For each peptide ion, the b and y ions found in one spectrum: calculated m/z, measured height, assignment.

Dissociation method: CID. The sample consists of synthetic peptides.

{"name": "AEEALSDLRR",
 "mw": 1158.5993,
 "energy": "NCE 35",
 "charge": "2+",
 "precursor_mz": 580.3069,
 "msms": {"175.119": [14, "y1"], "201.087": [20, "b2"], "323.685": [5, "y5^2"], "330.130": [11, "b3"], "331.220": [5, "y2"], "380.227": [5, "y6^2"], "401.167": [15, "b4"], "415.746": [64, "y7^2"], "444.304": [71, "y3"], "480.267": [100, "y8^2"], "514.251": [17, "b5"], "544.788": [6, "y9^2"], "559.331": [13, "y4"], "601.283": [6, "b6"], "646.363": [9, "y5"], "716.310": [12, "b7"], "759.447": [5, "y6"], "829.394": [2, "b8"], "830.484": [2, "y7"], "959.527": [1, "y8"], "985.495": [34, "b9"]}}

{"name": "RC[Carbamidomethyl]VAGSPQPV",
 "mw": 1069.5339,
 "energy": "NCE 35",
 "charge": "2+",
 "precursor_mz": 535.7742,
 "msms": {"215.139": [48, "y2"], "316.153": [1, "b6^2"], "317.139": [1, "b2"], "343.198": [1, "y3"], "364.679": [1, "b7^2"], "416.207": [3, "b3"], "428.708": [3, "b8^2"], "440.250": [17, "y4"], "477.235": [7, "b9^2"], "487.245": [5, "b4"], "527.282": [27, "y5"], "544.266": [3, "b5"], "584.304": [4, "y6"], "631.298": [21, "b6"], "655.341": [3, "y7"], "728.351": [1, "b7"], "754.409": [1, "y8"], "856.409": [100, "b8"], "914.440": [1, "y9"]}}

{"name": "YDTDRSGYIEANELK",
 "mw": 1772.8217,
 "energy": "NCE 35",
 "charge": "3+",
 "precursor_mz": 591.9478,
 "msms": {"195.123": [1, "y3^2"], "252.145": [1, "y4^2"], "260.197": [6, "y2"], "279.098": [12, "b2"], "352.185": [2, "y6^2"], "380.145": [2, "b3"], "389.239": [5, "y3"], "398.167": [1, "b7^2"], "408.727": [18, "y7^2"], "479.699": [12, "b8^2"], "490.258": [2, "y8^2"], "495.172": [2, "b4"], "503.282": [9, "y4"], "536.241": [26, "b9^2"], "562.285": [1, "y10^2"], "574.320": [46, "y5"], "636.281": [6, "b11^2"], "640.336": [4, "y11^2"], "693.302": [2, "b12^2"], "697.849": [6, "y12^2"], "703.362": [63, "y6"], "738.305": [1, "b6"], "748.373": [100, "y13^2"], "757.823": [6, "b13^2"], "795.327": [6, "b7"], "805.886": [22, "y14^2"], "814.365": [11, "b14^2"], "816.446": [22, "y7"], "958.390": [17, "b8"], "979.509": [2, "y8"], "1036.531": [2, "y9"], "1071.474": [6, "b9"], "1200.517": [1, "b10"], "1271.554": [1, "b11"]}}

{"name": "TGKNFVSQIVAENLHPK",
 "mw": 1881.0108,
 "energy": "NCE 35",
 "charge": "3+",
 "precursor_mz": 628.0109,
 "msms": {"191.116": [1, "y3^2"], "201.111": [2, "b4^2"], "244.166": [21, "y2"], "287.171": [5, "b3"], "324.179": [3, "b6^2"], "369.201": [3, "y6^2"], "381.224": [12, "y3"], "401.214": [7, "b4"], "404.719": [11, "y7^2"], "431.725": [17, "b8^2"], "454.253": [24, "y8^2"], "488.267": [25, "b9^2"], "494.309": [15, "y4"], "510.795": [11, "y9^2"], "537.801": [15, "b10^2"], "548.283": [10, "b5"], "573.319": [13, "b11^2"], "608.352": [33, "y5"], "618.341": [9, "y11^2"], "637.841": [3, "b12^2"], "647.351": [25, "b6"], "667.875": [16, "y12^2"], "694.862": [7, "b13^2"], "734.383": [22, "b7"], "737.394": [53, "y6"], "741.409": [16, "y13^2"], "751.404": [17, "b14^2"], "798.431": [48, "y14^2"], "808.431": [100, "y7"], "819.934": [89, "b15^2"], "862.442": [43, "b8"], "862.478": [43, "y15^2"], "868.460": [10, "b16^2"], "907.500": [67, "y8"], "975.526": [24, "b9"], "1020.584": [11, "y9"], "1074.594": [6, "b10"], "1145.631": [2, "b11"], "1148.642": [1, "y10"], "1235.674": [1, "y11"], "1274.674": [1, "b12"], "1334.743": [1, "y12"], "1388.717": [1, "b13"], "1501.801": [1, "b14"]}}

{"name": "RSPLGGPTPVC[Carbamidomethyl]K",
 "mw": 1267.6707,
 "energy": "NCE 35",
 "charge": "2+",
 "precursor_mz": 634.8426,
 "msms": {"244.140": [4, "b2"], "307.143": [55, "y2"], "333.190": [1, "b7^2"], "341.193": [1, "b3"], "351.186": [1, "y6^2"], "379.697": [1, "y7^2"], "383.714": [3, "b8^2"], "406.212": [3, "y3"], "408.208": [1, "y8^2"], "432.240": [4, "b9^2"], "454.277": [14, "b4"], "464.750": [1, "y9^2"], "481.775": [5, "b10^2"], "503.265": [72, "y4"], "511.299": [13, "b5"], "513.276": [1, "y10^2"], "561.790": [8, "b11^2"], "568.320": [13, "b6"], "604.312": [4, "y5"], "665.373": [3, "b7"], "701.365": [5, "y6"], "758.387": [9, "y7"], "766.421": [100, "b8"], "815.408": [14, "y8"], "863.473": [1, "b9"], "928.492": [2, "y9"], "962.542": [89, "b10"], "1025.545": [11, "y10"], "1112.577": [8, "y11"], "1122.572": [22, "b11"]}}

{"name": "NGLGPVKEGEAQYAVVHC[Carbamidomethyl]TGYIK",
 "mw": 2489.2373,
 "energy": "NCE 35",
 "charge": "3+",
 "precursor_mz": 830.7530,
 "msms": {"260.197": [3, "y2"], "285.156": [6, "b3"], "342.177": [6, "b4"], "371.184": [2, "y6^2"], "398.222": [2, "b8^2"], "423.260": [4, "y3"], "439.713": [23, "y7^2"], "480.282": [7, "y4"], "489.247": [11, "y8^2"], "491.254": [3, "b10^2"], "538.298": [14, "b6"], "538.781": [14, "y9^2"], "574.300": [17, "y10^2"], "581.329": [14, "y5"], "590.801": [15, "b12^2"], "655.832": [20, "y11^2"], "666.393": [10, "b7"], "672.333": [22, "b13^2"], "707.852": [30, "b14^2"], "741.360": [46, "y6"], "755.380": [19, "y13^2"], "757.386": [25, "b15^2"], "795.436": [26, "b8"], "819.901": [11, "y14^2"], "848.412": [14, "y15^2"], "852.457": [4, "b9"], "875.450": [16, "b17^2"], "878.419": [84, "y7"], "912.933": [26, "y16^2"], "955.465": [12, "b18^2"], "977.487": [100, "y8"], "981.500": [12, "b10"], "1005.989": [8, "b19^2"], "1026.515": [10, "y18^2"], "1034.500": [23, "b20^2"], "1052.537": [13, "b11"], "1075.041": [28, "y19^2"], "1076.556": [42, "y9"], "1103.552": [84, "y20^2"], "1116.031": [67, "b21^2"], "1147.593": [33, "y10"], "1160.094": [7, "y21^2"], "1172.573": [60, "b22^2"], "1180.596": [22, "b12"], "1188.604": [5, "y22^2"], "1310.656": [13, "y11"], "1343.659": [4, "b13"], "1414.696": [7, "b14"], "1438.715": [2, "y12"], "1509.752": [1, "y13"], "1513.765": [7, "b15"], "1612.833": [7, "b16"], "1638.794": [1, "y14"], "1695.816": [2, "y15"], "1749.892": [1, "b17"], "1824.859": [1, "y16"]}}

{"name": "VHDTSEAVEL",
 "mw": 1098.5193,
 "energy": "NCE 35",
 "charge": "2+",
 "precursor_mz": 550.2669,
 "msms": {"237.135": [1, "b2"], "261.145": [17, "y2"], "335.146": [1, "b6^2"], "352.162": [1, "b3"], "360.213": [4, "y3"], "370.664": [2, "b7^2"], "420.198": [21, "b8^2"], "431.250": [3, "y4"], "453.209": [1, "b4"], "484.720": [100, "b9^2"], "560.293": [1, "y5"], "647.325": [1, "y6"], "669.284": [4, "b6"], "740.321": [12, "b7"], "748.372": [1, "y7"], "839.389": [72, "b8"], "863.399": [1, "y8"], "968.432": [19, "b9"]}}

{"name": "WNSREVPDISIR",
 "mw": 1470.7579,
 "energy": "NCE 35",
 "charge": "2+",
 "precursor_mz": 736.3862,
 "msms": {"288.203": [1, "y2"], "301.130": [1, "b2"], "375.235": [1, "y3"], "386.690": [1, "b6^2"], "388.162": [1, "b3"], "400.237": [1, "y7^2"], "435.217": [1, "b7^2"], "488.319": [85, "y4"], "542.809": [1, "y9^2"], "544.263": [4, "b4"], "549.272": [1, "b9^2"], "586.325": [4, "y10^2"], "592.788": [1, "b10^2"], "603.346": [1, "y5"], "643.347": [1, "y11^2"], "649.330": [1, "b11^2"], "673.305": [4, "b5"], "700.399": [12, "y6"], "772.374": [7, "b6"], "799.467": [6, "y7"], "869.426": [1, "b7"], "928.510": [6, "y8"], "984.453": [100, "b8"], "1084.611": [1, "y9"], "1097.537": [4, "b9"], "1171.643": [1, "y10"], "1184.569": [3, "b10"], "1285.686": [1, "y11"], "1297.654": [6, "b11"]}}